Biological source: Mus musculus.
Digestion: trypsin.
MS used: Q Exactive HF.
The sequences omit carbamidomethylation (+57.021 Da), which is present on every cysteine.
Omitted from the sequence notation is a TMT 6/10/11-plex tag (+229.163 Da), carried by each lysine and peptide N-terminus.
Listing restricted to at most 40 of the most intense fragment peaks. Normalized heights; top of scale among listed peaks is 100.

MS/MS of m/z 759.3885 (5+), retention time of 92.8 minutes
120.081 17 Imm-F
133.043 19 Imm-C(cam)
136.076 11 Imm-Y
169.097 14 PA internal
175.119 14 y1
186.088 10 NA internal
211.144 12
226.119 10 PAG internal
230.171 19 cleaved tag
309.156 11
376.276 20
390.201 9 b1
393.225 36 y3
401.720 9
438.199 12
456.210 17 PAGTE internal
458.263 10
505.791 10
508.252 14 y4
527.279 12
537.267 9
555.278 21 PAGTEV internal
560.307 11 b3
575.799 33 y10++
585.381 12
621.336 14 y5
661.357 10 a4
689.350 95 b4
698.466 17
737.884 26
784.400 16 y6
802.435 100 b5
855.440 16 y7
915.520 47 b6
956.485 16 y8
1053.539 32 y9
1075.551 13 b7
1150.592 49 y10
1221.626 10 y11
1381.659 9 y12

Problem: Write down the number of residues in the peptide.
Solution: A total of 33 residues.

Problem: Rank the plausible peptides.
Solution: CLGELICTLNAANVPAGTEVVCAPPTAYIDFAR
Probability: 0.99

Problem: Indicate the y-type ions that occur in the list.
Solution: y1, y3, y4, y5, y6, y7, y8, y9, y10, y11 and y12.

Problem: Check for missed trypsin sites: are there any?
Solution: None.